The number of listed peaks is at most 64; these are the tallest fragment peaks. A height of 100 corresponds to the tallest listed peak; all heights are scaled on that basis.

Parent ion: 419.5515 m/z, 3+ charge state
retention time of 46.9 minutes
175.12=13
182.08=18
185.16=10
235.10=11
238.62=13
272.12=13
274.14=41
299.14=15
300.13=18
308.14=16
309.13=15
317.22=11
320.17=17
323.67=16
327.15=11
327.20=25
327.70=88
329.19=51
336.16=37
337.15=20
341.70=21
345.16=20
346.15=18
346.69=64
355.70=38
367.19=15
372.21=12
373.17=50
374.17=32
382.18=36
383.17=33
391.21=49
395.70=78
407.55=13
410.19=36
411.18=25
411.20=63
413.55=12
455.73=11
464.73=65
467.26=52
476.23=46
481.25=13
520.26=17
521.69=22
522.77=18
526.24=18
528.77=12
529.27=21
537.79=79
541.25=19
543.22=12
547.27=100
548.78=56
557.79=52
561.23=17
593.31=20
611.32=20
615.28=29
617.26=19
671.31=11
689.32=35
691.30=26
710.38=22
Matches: {"AAGPGLGSVAM[+15.9949]GPR": 0.99}
Modified residues: oxidation on M11; Precursor mass error: -1.3 ppm; Backbone bonds with an ion: 10 of 13; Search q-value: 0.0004; Species: Mus musculus; Precursor neutral mass: 1255.633 Da
Ions assigned: 175.12 y(1); 329.19 y(3); 476.23 y(4); 238.62 y(4) 2+; 547.27 y(5); 274.14 y(5) 2+; 323.67 y(6) 2+; 367.19 y(7) 2+; 395.70 y(8) 2+; 529.27 y(11) 2+; 557.79 y(12) 2+; 593.31 y(13) 2+; 467.26 b(6); 611.32 b(8); 710.38 b(9); 548.78 y(12)-H2O 2+; 413.55 parent-H2O 3+

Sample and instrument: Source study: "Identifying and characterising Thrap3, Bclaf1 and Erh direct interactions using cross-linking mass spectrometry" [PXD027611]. This sample is of Mus musculus origin. Nuclear extract anti-ARID1A IP on Protein G Dynabeads, on-bead DSSO cross-linking, Tris quench, LysC/trypsin digestion, high-pH reversed-phase fractionation (8 fractions), nanoLC C18 Orbitrap Lumos, CID-MS2/MS3 targeted on DSSO mass difference. Recorded for this sample: strain: mouse embryonic stem cells; material: nuclear extract; treatment: DSSO cross-linking; extract: anti-ARID1A immunoprecipitation, high-pH reversed-phase fractionated. Digestion: trypsin. Tandem mass spectra were obtained on Orbitrap Fusion Lumos by means of CID fragmentation.